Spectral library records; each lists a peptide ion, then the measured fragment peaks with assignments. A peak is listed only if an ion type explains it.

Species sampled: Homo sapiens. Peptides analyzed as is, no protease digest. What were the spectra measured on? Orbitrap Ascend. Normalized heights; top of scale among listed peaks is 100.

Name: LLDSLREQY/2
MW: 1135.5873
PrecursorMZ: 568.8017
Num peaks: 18
136.076 17 imm(Y)
182.081 12 y1
199.181 28 a2
227.175 8 b2
229.119 2 internal LD
293.113 18 y2-17
342.203 2 b3
486.268 12 internal SLRE
595.282 4 y4
670.427 8 a6
698.420 38 b6
708.376 4 y5
795.401 18 y6
892.416 4 y7-18
893.405 6 y7-17
910.428 100 y7
955.529 6 b8
1023.514 19 y8
Conf.: almost certain

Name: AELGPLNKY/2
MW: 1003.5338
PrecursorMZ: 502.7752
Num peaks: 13
136.076 100 imm(Y)
173.092 57 a2
182.081 42 y1
201.087 32 b2
310.176 11 y2
325.187 7 internal PLN
382.209 5 internal GPLN
402.735 9 y7(2+)
424.219 13 y3
634.356 75 y5
691.379 89 y6
804.462 62 y7
805.455 18 b8-18
Conf.: almost certain

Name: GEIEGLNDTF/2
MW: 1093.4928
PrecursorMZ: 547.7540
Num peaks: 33
120.081 100 imm(F)
159.077 30 a2
166.086 85 y1
187.072 39 b2
189.087 11 internal DT-28
215.140 8 internal EI-28
217.082 10 internal DT
230.077 29 internal ND
243.134 22 internal EI
249.124 11 y2-18
267.134 40 y2
272.160 5 a3
300.156 37 b3
313.114 10 internal NDT-18
331.126 21 internal NDT
364.153 13 y3-18
400.183 11 internal GLND
401.204 7 a4
411.188 5 b4-18
429.199 11 b4
458.226 5 a5
468.210 14 b5-18
478.193 10 y4-18
486.219 17 b5
496.206 5 y4
571.310 15 a6
581.296 7 b6-18
599.309 13 b6
648.300 9 y6-18
795.353 7 y7
828.379 8 b8
912.403 8 b9-17
929.424 8 b9
Conf.: almost certain

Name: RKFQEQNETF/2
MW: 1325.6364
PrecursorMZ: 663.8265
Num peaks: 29
120.081 8 imm(F)
166.086 5 y1
226.082 3 internal NE-18
244.093 4 internal NE
249.124 2 y2-18
267.134 13 y2
285.204 2 b2
327.129 2 internal NET-18
345.140 2 internal NET
432.271 2 b3
457.235 2 b7-18(2+)
457.729 8 b7-17(2+)
492.210 2 y4-18
521.758 3 b8-18(2+)
532.338 2 a4
560.331 5 b4
572.282 9 b9-18(2+)
654.822 11 precursor-18(2+)
672.348 2 b5-17
689.373 8 b5
817.433 16 b6
914.444 2 b7-17
931.474 19 b7
1032.519 14 a8
1043.486 12 b8-17
1060.518 45 b8
1144.540 12 b9-17
1161.568 36 b9
1326.648 100 precursor
Conf.: almost certain

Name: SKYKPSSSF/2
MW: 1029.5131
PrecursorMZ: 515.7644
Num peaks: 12
120.081 15 imm(F)
136.076 100 imm(Y)
166.086 12 y1
216.133 12 b2
253.119 13 y2
379.197 8 b3
524.236 37 y5
652.328 11 y6
778.416 12 b7
815.401 70 y7
865.443 12 b8
1030.525 85 precursor
Conf.: almost certain

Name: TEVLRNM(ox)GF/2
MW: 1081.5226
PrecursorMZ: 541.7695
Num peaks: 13
120.081 25 imm(F)
166.086 6 y1
203.103 53 a2
213.087 5 b2-18
223.108 5 y2
231.098 42 b2
330.165 8 b3
509.770 5 precursor-64(2+)
640.289 12 y5
689.373 14 y6-64
753.372 43 y6
788.440 28 y7-64
852.440 100 y7
Conf.: almost certain